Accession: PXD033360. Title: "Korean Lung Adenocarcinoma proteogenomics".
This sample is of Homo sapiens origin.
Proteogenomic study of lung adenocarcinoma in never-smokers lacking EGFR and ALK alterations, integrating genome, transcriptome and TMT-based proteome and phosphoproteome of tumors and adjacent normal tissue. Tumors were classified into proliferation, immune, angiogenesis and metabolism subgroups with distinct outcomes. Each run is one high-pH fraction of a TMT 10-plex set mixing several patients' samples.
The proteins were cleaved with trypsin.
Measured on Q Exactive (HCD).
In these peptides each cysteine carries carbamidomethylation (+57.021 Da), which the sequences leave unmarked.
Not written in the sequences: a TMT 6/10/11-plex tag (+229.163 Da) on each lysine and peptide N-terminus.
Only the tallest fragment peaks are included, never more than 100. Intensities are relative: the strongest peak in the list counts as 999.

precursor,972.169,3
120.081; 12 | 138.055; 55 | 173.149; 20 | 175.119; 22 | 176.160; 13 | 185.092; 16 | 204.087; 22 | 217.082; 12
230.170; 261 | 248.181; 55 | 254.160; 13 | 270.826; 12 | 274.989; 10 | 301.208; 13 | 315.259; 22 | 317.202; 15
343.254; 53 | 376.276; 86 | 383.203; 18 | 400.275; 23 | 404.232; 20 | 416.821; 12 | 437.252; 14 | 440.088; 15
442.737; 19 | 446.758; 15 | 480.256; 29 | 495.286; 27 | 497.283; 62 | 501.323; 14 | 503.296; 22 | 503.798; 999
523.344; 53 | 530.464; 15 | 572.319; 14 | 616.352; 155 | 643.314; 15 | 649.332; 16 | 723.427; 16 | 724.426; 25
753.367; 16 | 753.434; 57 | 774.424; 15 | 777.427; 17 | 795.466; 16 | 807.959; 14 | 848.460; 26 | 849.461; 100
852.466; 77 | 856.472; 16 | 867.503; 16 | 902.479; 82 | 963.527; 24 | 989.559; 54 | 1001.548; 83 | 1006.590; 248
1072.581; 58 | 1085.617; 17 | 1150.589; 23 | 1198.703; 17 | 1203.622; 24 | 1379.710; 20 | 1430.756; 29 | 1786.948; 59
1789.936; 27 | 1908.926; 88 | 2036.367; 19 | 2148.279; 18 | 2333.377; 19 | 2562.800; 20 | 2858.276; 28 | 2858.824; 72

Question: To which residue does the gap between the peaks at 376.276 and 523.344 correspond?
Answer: The distance between the peaks is 147.068, which fits the residue mass of phenylalanine (F), 147.068.

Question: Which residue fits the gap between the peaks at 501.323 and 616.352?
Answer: The residue matching the gap of 115.029 is aspartate (D), residue mass 115.027.

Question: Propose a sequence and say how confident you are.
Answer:
  IGTDGTQVAMVQFTDDPRTEFK	very high, 99%

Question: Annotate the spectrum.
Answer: {"y6(2+)": 503.798, "tag ion": 230.170, "y6": 1006.590, "b4": 616.352, "b16": 1908.926, "y1": 376.276, "b8": 1001.548, "b7": 902.479, "b9": 1072.581, "y4": 753.434, "y6-NH3": 989.559, "b1": 343.254, "y2": 523.344, "b12": 1430.756, "y6-NH3(2+)": 495.286, "b10": 1203.622, "b2": 400.275, "a1": 315.259, "b6": 774.424, "y5-NH3(2+)": 446.758, "b3": 501.323, "int. PR": 254.160, "imm. F": 120.081, "int. TD": 217.082}

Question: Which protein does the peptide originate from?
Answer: Collagen alpha-1(XIV) chain (COL14A1, Q05707), residues 1065 to 1086.

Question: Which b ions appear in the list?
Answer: b1, b2, b3, b4, b6, b7, b8, b9, b10, b12 and b16.

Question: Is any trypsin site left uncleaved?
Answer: 1 missed: after R18.

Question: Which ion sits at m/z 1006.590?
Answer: Assignment for m/z 1006.590: y6, i.e. the last 6 residues (PRTEFK), charge 1+.